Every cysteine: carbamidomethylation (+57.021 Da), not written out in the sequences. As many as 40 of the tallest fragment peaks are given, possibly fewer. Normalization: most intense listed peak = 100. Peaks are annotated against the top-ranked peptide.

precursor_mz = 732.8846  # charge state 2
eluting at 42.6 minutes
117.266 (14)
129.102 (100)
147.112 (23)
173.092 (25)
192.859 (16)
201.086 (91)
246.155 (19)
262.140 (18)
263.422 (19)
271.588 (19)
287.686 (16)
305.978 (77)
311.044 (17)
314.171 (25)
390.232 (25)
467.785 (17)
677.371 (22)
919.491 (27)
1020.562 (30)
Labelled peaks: 147.112 -> y1+, 262.140 -> y2+, 390.232 -> y3+, 677.371 -> y6+, 1020.562 -> y9+, 201.086 -> b2+, 314.171 -> b3+, 129.102 -> y1-H2O+, 173.092 -> a2+
Proposed sequence: EALMTELSTVKDK (near certain)
Molecular formula: C62H109N15O23S; Calculated mass: 1463.7541 Da; Precursor error: +0.3 ppm; Bond coverage: 7 of 12; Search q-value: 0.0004; Protein match: Early endosome antigen 1 (EEA1, Q15075); Organism: Homo sapiens

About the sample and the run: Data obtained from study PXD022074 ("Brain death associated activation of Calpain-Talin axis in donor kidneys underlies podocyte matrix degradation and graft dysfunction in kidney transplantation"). The sample was obtained from Homo sapiens. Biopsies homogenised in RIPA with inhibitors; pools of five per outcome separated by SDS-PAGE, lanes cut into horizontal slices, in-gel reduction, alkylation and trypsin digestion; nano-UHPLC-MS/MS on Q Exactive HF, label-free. Sample details: run type: fraction series; material: kidney cortex biopsy, pooled; fraction: gel slice 05. The proteins were cleaved with trypsin. Run on Q Exactive HF.